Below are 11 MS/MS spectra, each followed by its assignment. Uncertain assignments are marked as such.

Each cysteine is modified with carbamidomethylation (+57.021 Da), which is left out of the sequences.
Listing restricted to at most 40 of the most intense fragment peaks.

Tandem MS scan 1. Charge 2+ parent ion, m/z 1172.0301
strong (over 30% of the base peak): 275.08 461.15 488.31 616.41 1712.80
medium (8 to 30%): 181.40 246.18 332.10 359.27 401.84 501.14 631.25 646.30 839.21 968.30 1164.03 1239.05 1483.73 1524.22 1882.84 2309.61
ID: NCGEGLNDDQFNSFEKELVK, 0.90
Mods: only the fixed ones
Stretches of unproven order: N1-C2, G5-L6, N7-D8, D9-E15, V19-K20
Assigned peaks: {"275.08": "b2", "1712.80": "y14", "616.41": "y5", "461.15": "b4", "488.31": "y4", "1483.73": "y12", "359.27": "y3", "246.18": "y2", "501.14": "b5-NH3", "631.25": "b6", "332.10": "b3"}

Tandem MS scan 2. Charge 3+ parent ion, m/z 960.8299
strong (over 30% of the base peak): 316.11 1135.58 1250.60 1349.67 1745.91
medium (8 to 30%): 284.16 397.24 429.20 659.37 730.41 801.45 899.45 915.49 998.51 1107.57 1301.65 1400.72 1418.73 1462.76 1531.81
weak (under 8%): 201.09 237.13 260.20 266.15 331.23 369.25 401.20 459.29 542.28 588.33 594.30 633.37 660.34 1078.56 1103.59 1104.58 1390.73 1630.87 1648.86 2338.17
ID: AEDLLNKDVHPSVIVDGYNAAAEQALK, 0.99
Mods: none
Stretches of unproven order: A1-E2, N6-D8, L26-K27
Assigned peaks: {"1135.58": "b10", "1250.60": "y12", "1349.67": "y13", "1745.91": "b16", "316.11": "b3", "1462.76": "y14", "899.45": "b8", "1400.72": "b13-H2O", "429.20": "b4", "915.49": "y9", "1531.81": "b14", "1418.73": "b13", "998.51": "b9", "284.16": "internal-PSV", "801.45": "y8", "1107.57": "a10", "1301.65": "b12-H2O", "730.41": "y7", "659.37": "y6", "397.24": "internal-PSVI", "201.09": "b2", "266.15": "internal-PSV-H2O", "331.23": "y3", "588.33": "y5", "260.20": "y2", "459.29": "y4", "401.20": "a4", "542.28": "b5", "1078.56": "y10", "1390.73": "a13", "660.34": "b12^2", "237.13": "internal-VH", "1648.86": "y16", "1630.87": "b15", "1104.58": "y21-NH3^2"}

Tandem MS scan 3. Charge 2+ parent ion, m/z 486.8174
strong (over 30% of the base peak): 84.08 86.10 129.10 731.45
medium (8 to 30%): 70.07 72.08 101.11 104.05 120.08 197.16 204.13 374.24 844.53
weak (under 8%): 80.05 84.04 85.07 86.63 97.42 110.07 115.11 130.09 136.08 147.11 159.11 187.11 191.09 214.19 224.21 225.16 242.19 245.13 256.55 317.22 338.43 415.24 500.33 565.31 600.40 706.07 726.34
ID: KIMLLGLGK, 0.99
Mods: none
Stretches of unproven order: none
Assigned peaks: {"84.08": "imm K-NH3", "129.10": "y1-H2O", "86.10": "imm L/I", "731.45": "y7", "204.13": "y2", "104.05": "imm M", "844.53": "y8", "374.24": "y4", "101.11": "a1", "147.11": "y1", "600.40": "y6", "225.16": "b2-NH3", "187.11": "y2-NH3", "130.09": "y1-NH3", "242.19": "b2", "317.22": "y3", "415.24": "internal-MLLG", "214.19": "a2"}

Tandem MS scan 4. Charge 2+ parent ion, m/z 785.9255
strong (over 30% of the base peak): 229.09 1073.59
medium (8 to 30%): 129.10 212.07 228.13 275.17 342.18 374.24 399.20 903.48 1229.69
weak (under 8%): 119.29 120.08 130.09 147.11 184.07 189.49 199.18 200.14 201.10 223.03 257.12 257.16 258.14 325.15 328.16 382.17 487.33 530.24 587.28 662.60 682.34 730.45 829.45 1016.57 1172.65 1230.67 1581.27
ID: NNIGVGIDDSVIVQK, 0.99
Mods: none
Stretches of unproven order: D8-V11
Assigned peaks: {"229.09": "b2", "1073.59": "y10", "1229.69": "y12", "342.18": "b3", "129.10": "y1-H2O", "212.07": "b2-NH3", "275.17": "y2", "399.20": "b4", "228.13": "internal-NI", "374.24": "y3", "903.48": "y8", "382.17": "b4-NH3", "147.11": "y1", "258.14": "y2-NH3", "200.14": "internal-NI-CO", "1172.65": "y11", "325.15": "b3-NH3", "201.10": "a2", "487.33": "y4", "1016.57": "y9", "130.09": "y1-NH3", "257.16": "y2-H2O"}

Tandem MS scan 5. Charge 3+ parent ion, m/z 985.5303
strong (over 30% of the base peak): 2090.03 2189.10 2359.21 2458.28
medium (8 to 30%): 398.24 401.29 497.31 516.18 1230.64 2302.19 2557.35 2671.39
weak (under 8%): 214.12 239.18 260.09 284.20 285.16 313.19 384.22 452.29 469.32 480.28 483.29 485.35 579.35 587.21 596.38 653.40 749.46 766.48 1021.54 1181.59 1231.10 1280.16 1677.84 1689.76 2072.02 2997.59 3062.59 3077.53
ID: LAVNVVGIVPSVENMPSSTAYRPGDIIR, 0.90
Mods: none
Stretches of unproven order: L1-V3, P10-E13, N14-D25, I26-R28
Assigned peaks: {"2359.21": "y22", "2090.03": "y19", "2458.28": "y23", "2189.10": "y20", "2302.19": "y21", "497.31": "b5", "398.24": "b4", "401.29": "y3", "2671.39": "y25", "2557.35": "y24", "214.12": "internal-VN", "384.22": "internal-AVNV", "313.19": "internal-VNV", "480.28": "b5-NH3", "469.32": "a5", "2072.02": "y19-H2O", "284.20": "b3", "766.48": "b8", "1677.84": "y15", "596.38": "b6", "653.40": "b7", "579.35": "b6-NH3", "749.46": "b8-NH3"}

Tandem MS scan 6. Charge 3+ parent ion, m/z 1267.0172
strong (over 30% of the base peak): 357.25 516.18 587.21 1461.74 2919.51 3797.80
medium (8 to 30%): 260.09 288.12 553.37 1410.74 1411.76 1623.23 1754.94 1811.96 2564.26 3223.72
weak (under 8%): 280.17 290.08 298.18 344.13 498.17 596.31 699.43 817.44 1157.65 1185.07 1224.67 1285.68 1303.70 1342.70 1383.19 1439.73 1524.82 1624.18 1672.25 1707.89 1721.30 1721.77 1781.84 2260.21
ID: KSISALVSGGEANAGPPLGPALGPMGVNVLQVVNTINEK, 0.60; else other, 0.40
Assigned peaks: {"1811.96": "y17", "1754.94": "y16", "1157.65": "y10", "699.43": "b7", "1439.73": "b16", "1285.68": "b14", "817.44": "y7", "1342.70": "b15"}

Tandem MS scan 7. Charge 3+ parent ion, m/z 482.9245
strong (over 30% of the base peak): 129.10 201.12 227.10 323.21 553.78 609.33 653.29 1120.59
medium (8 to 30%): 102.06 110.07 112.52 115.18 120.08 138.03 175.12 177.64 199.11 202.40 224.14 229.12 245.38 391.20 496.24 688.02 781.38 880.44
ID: QLVPEVKDDTFR, 0.90
Mods: none
Stretches of unproven order: Q1-V3, P4-E5, D8-F11
Assigned peaks: {"653.29": "y5", "553.78": "y9^2", "323.21": "b3-H2O", "781.38": "y6", "224.14": "b2-H2O", "880.44": "y7", "175.12": "y1", "102.06": "imm E", "496.24": "y8-H2O^2", "120.08": "imm F", "391.20": "y6^2"}

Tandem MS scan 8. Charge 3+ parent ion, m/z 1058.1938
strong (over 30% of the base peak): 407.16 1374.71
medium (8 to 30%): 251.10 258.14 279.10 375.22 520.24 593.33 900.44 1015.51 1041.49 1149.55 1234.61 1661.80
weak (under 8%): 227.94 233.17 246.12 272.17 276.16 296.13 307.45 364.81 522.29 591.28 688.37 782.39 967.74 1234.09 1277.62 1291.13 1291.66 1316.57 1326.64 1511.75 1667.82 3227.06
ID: DYQLADKTVDQVEGVHPLEEEALAFVEK, 0.90
Mods: none
Stretches of unproven order: D1-Y2, D6-D10, V12-V15, P17-A22, E27-K28
Assigned peaks: {"1374.71": "y12", "407.16": "b3", "258.14": "y2-H2O", "375.22": "y3", "279.10": "b2", "520.24": "b4", "251.10": "a2", "1661.80": "b15", "1149.55": "b10", "593.33": "y5", "522.29": "y4", "276.16": "y2", "1511.75": "y13", "1291.66": "y23^2", "1277.62": "b11", "1234.09": "b22^2", "591.28": "b5"}

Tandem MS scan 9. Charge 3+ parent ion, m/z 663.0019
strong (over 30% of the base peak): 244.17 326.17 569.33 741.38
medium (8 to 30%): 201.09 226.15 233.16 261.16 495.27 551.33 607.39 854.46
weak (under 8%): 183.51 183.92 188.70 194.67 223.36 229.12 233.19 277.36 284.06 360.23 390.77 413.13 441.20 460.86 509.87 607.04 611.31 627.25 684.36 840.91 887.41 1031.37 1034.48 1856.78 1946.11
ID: LFVEDTEAEVLGDPLDPK, 0.90
Mods: none
Stretches of unproven order: L1-F2, E4-E9, P14-D16, P17-K18
Assigned peaks: {"244.17": "y2", "569.33": "y5", "741.38": "y7", "326.17": "internal-DPL", "854.46": "y8", "551.33": "y5-H2O", "233.16": "a2", "201.09": "internal-EA", "261.16": "b2", "226.15": "y2-H2O", "684.36": "y6", "887.41": "b8-H2O", "1034.48": "b9", "360.23": "b3", "229.12": "internal-VE"}

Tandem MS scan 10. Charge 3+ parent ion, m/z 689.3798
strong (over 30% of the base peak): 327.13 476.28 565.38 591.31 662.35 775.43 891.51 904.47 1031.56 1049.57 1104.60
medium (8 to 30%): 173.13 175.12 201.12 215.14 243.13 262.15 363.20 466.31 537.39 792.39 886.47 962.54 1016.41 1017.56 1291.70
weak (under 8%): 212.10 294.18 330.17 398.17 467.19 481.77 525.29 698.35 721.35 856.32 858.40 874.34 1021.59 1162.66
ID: RPLVVPNDASIEIADITSR, 0.99
Mods: none
Stretches of unproven order: R1-V4, P6-D8
Assigned peaks: {"904.47": "y8", "662.35": "y6", "565.38": "b5", "775.43": "y7", "1031.56": "b10-H2O", "1049.57": "b10", "891.51": "b8", "591.31": "y5", "476.28": "y4", "327.13": "internal-PND", "1104.60": "y10", "1291.70": "b12", "1017.56": "y9", "962.54": "b9", "466.31": "b4", "792.39": "y15-NH3^2", "537.39": "a5", "363.20": "y3", "243.13": "internal-IE", "262.15": "y2", "201.12": "internal-SI", "173.13": "internal-SI-CO", "175.12": "y1", "886.47": "y8-H2O", "215.14": "internal-IT", "481.77": "b9^2", "1162.66": "b11", "525.29": "b10^2", "398.17": "internal-PNDA", "330.17": "internal-SIE", "212.10": "internal-PN"}

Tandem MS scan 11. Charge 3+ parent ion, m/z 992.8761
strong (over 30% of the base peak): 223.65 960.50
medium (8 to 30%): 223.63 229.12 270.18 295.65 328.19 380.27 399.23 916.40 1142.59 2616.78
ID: DIVATSEPAPVVLEAIVLQAPSTSDVNLK, 0.60; else other, 0.40
Assigned peaks: {"960.50": "y9", "399.23": "b4", "229.12": "b2", "328.19": "b3", "1142.59": "y11-NH3"}

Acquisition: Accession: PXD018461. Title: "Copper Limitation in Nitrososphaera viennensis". Sample: Nitrososphaera viennensis EN76. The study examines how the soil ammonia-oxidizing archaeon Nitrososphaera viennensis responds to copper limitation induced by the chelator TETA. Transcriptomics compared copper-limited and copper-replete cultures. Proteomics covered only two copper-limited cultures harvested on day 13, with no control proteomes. The peptides come from proteins digested with trypsin. Acquisition instrument: Q Exactive Plus. The peak lists were processed by MaxQuant, which moves fragments of known charge to their 1+ m/z.